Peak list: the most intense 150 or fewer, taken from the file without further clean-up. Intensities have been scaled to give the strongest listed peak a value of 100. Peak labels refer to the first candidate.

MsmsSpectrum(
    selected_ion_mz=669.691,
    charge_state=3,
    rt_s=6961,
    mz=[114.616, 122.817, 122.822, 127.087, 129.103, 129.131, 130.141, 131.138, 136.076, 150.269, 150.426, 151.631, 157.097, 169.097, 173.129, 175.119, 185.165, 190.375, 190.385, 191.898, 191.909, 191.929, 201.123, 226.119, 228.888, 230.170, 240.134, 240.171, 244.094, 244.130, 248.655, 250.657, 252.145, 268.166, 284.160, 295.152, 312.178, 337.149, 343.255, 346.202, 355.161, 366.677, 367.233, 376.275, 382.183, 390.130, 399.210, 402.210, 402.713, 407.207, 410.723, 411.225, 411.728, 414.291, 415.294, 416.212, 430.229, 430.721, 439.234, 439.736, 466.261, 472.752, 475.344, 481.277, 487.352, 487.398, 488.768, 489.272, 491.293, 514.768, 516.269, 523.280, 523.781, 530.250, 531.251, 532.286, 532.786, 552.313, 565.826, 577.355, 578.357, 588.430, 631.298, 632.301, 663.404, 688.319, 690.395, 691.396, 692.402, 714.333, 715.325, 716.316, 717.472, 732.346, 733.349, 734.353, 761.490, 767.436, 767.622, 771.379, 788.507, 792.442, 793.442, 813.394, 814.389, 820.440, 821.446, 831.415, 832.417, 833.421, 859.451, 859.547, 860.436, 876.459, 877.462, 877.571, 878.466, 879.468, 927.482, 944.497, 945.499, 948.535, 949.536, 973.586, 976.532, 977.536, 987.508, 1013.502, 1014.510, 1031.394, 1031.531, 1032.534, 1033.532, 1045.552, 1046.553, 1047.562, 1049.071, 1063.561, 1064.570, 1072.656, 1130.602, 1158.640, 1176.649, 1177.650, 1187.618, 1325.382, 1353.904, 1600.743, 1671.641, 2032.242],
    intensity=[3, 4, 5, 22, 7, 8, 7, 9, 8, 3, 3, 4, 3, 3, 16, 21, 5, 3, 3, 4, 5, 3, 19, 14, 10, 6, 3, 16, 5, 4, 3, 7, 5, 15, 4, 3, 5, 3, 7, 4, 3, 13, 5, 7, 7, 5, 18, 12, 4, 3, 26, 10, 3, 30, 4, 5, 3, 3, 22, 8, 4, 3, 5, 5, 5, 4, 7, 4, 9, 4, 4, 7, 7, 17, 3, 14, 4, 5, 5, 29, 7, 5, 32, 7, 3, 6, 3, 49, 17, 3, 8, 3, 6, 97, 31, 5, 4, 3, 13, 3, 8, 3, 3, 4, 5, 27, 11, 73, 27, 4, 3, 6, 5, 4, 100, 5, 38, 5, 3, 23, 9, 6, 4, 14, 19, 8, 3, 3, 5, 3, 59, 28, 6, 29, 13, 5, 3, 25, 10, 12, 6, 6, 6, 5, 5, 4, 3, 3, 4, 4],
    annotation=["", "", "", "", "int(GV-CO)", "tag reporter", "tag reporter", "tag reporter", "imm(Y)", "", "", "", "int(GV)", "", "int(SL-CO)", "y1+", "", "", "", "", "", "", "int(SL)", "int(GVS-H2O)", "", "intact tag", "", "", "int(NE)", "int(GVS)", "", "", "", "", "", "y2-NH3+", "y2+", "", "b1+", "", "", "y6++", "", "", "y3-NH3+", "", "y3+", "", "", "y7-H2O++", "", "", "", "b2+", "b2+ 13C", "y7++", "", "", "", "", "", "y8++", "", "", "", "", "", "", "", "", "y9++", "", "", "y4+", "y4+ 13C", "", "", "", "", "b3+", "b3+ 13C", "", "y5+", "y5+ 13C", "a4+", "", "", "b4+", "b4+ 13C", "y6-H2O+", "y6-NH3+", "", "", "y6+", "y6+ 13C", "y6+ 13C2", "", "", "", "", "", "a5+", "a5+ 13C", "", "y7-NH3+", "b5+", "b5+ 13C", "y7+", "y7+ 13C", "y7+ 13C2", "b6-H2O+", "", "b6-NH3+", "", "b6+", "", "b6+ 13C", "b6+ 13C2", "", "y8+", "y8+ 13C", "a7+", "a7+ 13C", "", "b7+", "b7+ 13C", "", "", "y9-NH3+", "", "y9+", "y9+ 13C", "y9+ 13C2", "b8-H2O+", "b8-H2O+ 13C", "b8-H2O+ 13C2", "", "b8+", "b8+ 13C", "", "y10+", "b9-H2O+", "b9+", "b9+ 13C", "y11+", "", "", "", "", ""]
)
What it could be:
1) (tmt)-IAYNEGVSLVTTMSHR (confident, 99%)
PTMs: a TMT 6/10/11-plex tag on the N-terminus
Elemental formula: C84[13C]4H144N23[15N]O27S
Intensity explained: 70%
Bond coverage: 15 of 15
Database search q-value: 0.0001
Observed mass: 2006.051 Da

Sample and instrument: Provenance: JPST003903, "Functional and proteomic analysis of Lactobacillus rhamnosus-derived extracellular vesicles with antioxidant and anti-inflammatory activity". Material from Lacticaseibacillus rhamnosus was analysed. The sample: strain: BS-Pro-8 (KCTC 15876BP); material: bacterial vesicles (extracellular vesicles and cell-derived vesicles, pooled); method: TMT 6-plex, nano-LC C18, Orbitrap Exploris 480; tmt channels: extracellular vesicles and cell-derived vesicles. Digestion protease: trypsin. Which fragmentation method? HCD.